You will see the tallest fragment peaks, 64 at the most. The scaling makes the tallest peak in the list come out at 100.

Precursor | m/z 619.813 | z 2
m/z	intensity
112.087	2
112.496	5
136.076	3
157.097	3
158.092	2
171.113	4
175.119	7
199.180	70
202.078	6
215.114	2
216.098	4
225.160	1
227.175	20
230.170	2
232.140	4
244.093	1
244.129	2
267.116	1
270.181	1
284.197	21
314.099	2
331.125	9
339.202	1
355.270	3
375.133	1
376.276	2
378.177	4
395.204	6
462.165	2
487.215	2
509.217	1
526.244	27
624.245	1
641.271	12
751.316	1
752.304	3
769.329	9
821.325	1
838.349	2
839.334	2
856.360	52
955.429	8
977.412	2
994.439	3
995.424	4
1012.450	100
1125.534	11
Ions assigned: 112.087 = imm. R-17 | 136.076 = imm. Y | 157.097 = internal GV | 158.092 = y1-17 | 171.113 = internal IG | 175.119 = y1 | 199.180 = a2 | 215.114 = y2-17 | 216.098 = internal SQ | 227.175 = b2 | 232.140 = y2 | 244.093 = internal QD | 244.129 = internal GVS | 270.181 = internal IGV | 284.197 = b3 | 331.125 = internal SQD | 375.133 = internal QDM | 378.177 = y3-17 | 395.204 = y3 | 462.165 = internal SQDM | 509.217 = y4-17 | 526.244 = y4 | 624.245 = y5-17 | 641.271 = y5 | 751.316 = y6-18 | 752.304 = y6-17 | 769.329 = y6 | 838.349 = y7-18 | 839.334 = y7-17 | 856.360 = y7 | 955.429 = y8 | 994.439 = y9-18 | 995.424 = y9-17 | 1012.450 = y9 | 1125.534 = y10
Candidates:
1. IIGVSQDMYGR [0.99]
Modifications: none
Precursor neutral mass: 1237.611 Da

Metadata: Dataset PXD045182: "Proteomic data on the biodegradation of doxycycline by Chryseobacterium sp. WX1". Source species: Chryseobacterium sp. P567. The digesting enzyme was trypsin. The instrument was Orbitrap Exploris 480, and the fragmentation method was HCD.